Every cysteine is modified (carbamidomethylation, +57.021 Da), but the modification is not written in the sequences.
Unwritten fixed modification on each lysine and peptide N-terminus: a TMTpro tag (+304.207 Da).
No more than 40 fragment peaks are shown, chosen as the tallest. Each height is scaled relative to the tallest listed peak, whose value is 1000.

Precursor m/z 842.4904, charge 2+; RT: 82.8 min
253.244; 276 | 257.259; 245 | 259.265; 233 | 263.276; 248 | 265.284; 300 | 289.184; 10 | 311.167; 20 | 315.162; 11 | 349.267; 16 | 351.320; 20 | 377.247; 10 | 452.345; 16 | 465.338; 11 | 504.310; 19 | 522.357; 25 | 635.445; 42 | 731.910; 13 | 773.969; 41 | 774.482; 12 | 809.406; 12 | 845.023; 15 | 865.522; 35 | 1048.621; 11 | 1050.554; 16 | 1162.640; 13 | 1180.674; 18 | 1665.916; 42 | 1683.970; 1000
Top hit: AQTVDTEIAK
Confidence in the match: fairly confident, 90%
Runners-up: nothing close
Mods: only the fixed ones
Elemental formula: C61[13C]14H128N14[15N]4O24
Calculated mass: 1682.9700 Da
Precursor mass error: -2.2 ppm
Bond coverage: 4 of 9
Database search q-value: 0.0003
Precursor neutral mass: 1682.966 Da
Stretches of unproven order: A1-Q2, T3-D5, T6-E7, A9-K10
Ions assigned:
253.244; 276 ? | 257.259; 245 ? | 259.265; 233 ? | 263.276; 248 ? | 265.284; 300 ? | 289.184; 10 ? | 311.167; 20 ? | 315.162; 11 ? | 349.267; 16 ? | 351.320; 20 ? | 377.247; 10 ? | 452.345; 16 ? | 465.338; 11 ? | 504.310; 19 b2 | 522.357; 25 y2 | 635.445; 42 y3 | 731.910; 13 ? | 773.969; 41 ? | 774.482; 12 ? | 809.406; 12 ? | 845.023; 15 ? | 865.522; 35 y5 | 1048.621; 11 ? | 1050.554; 16 ? | 1162.640; 13 b8 | 1180.674; 18 y8 | 1665.916; 42 ? | 1683.970; 1000 p

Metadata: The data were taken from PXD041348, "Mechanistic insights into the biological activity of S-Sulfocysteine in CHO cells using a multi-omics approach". Material from Cricetulus griseus was analysed. The sample: run type: fraction series; strain: CHO-K1 GS; material: cells; extract: tryptic peptides, high pH reversed-phase fraction; fraction: fraction 2. The digest was prepared with trypsin. Instrument used: timsTOF Pro.